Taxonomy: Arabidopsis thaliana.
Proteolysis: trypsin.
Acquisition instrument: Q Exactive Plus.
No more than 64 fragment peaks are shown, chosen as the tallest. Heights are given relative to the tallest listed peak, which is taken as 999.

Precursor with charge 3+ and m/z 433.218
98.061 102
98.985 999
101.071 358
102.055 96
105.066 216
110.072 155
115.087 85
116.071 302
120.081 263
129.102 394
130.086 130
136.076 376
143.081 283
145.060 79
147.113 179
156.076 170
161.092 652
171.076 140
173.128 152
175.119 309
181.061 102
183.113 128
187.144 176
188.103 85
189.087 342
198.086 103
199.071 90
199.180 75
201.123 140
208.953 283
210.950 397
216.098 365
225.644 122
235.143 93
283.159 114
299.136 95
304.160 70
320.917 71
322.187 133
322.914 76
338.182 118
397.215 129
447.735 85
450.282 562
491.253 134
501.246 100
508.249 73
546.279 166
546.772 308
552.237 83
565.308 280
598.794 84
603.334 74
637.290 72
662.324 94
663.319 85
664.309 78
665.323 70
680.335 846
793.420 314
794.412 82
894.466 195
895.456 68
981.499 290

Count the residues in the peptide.
11 residues.

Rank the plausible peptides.
1) TSQSTIDDFRK, confident, 99%

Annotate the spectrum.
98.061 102 unknown
98.985 999 unknown
101.071 358 imm(Q)
102.055 96 unknown
105.066 216 unknown
110.072 155 unknown
115.087 85 unknown
116.071 302 unknown
120.081 263 imm(F)
129.102 394 y1-H2O
130.086 130 y1-NH3
136.076 376 unknown
143.081 283 unknown
145.060 79 unknown
147.113 179 y1
156.076 170 unknown
161.092 652 a2
171.076 140 b2-H2O
173.128 152 unknown
175.119 309 unknown
181.061 102 unknown
183.113 128 unknown
187.144 176 unknown
188.103 85 internal-SQ-CO
189.087 342 b2
198.086 103 internal-SQ-H2O
199.071 90 unknown
199.180 75 unknown
201.123 140 unknown
208.953 283 unknown
210.950 397 unknown
216.098 365 internal-SQ
225.644 122 y3 2+
235.143 93 unknown
283.159 114 y4 2+
299.136 95 b3-H2O
304.160 70 unknown
320.917 71 unknown
322.187 133 unknown
322.914 76 unknown
338.182 118 unknown
397.215 129 y6 2+
447.735 85 y7 2+
450.282 562 y3
491.253 134 y8 2+
501.246 100 unknown
508.249 73 unknown
546.279 166 y9-H2O 2+
546.772 308 y9-NH3 2+
552.237 83 unknown
565.308 280 y4
598.794 84 y10 2+
603.334 74 unknown
637.290 72 unknown
662.324 94 y5-H2O
663.319 85 unknown
664.309 78 unknown
665.323 70 unknown
680.335 846 y5
793.420 314 y6
794.412 82 unknown
894.466 195 y7
895.456 68 unknown
981.499 290 y8

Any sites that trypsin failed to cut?
Yes, 1; the enzyme did not cut after R10.

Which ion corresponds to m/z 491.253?
The ion y8 2+ gives the peak at m/z 491.253; it corresponds to the last 8 residues (STIDDFRK), charge 2+.

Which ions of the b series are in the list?
b2.

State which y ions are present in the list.
y1, y3, y4, y5, y6, y7, y8 and y10.